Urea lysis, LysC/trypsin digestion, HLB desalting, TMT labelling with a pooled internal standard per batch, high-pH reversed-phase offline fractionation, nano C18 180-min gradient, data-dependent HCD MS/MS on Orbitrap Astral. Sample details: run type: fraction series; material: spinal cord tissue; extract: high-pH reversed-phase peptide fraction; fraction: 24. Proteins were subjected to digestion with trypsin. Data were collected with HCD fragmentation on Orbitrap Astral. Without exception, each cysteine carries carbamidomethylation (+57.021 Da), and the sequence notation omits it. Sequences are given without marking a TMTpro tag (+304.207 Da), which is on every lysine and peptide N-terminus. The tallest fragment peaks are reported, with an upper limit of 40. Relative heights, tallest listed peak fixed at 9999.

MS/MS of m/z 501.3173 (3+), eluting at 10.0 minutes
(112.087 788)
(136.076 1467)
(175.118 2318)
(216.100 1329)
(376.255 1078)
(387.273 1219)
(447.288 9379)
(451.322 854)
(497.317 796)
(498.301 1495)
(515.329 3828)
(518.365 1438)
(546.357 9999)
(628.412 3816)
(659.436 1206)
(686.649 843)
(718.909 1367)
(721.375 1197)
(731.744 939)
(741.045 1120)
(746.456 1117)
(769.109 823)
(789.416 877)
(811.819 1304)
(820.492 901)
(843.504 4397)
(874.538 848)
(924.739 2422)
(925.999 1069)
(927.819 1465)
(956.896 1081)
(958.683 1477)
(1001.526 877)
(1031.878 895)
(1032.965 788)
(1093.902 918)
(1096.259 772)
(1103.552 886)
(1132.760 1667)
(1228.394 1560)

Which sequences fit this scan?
{"AAVISQLQVLR": "99%"}

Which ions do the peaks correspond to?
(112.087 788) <imm R-NH3>
(136.076 1467) <unassigned>
(175.118 2318) <y1>
(216.100 1329) <int. SQ>
(376.255 1078) <b1>
(387.273 1219) <y3>
(447.288 9379) <b2>
(451.322 854) <unassigned>
(497.317 796) <y4-H2O>
(498.301 1495) <y4-NH3>
(515.329 3828) <y4>
(518.365 1438) <a3>
(546.357 9999) <b3>
(628.412 3816) <y5>
(659.436 1206) <b4>
(686.649 843) <unassigned>
(718.909 1367) <unassigned>
(721.375 1197) <unassigned>
(731.744 939) <unassigned>
(741.045 1120) <unassigned>
(746.456 1117) <unassigned>
(769.109 823) <unassigned>
(789.416 877) <unassigned>
(811.819 1304) <unassigned>
(820.492 901) <unassigned>
(843.504 4397) <y7>
(874.538 848) <b6>
(924.739 2422) <unassigned>
(925.999 1069) <unassigned>
(927.819 1465) <unassigned>
(956.896 1081) <unassigned>
(958.683 1477) <unassigned>
(1001.526 877) <unassigned>
(1031.878 895) <unassigned>
(1032.965 788) <unassigned>
(1093.902 918) <unassigned>
(1096.259 772) <unassigned>
(1103.552 886) <unassigned>
(1132.760 1667) <unassigned>
(1228.394 1560) <unassigned>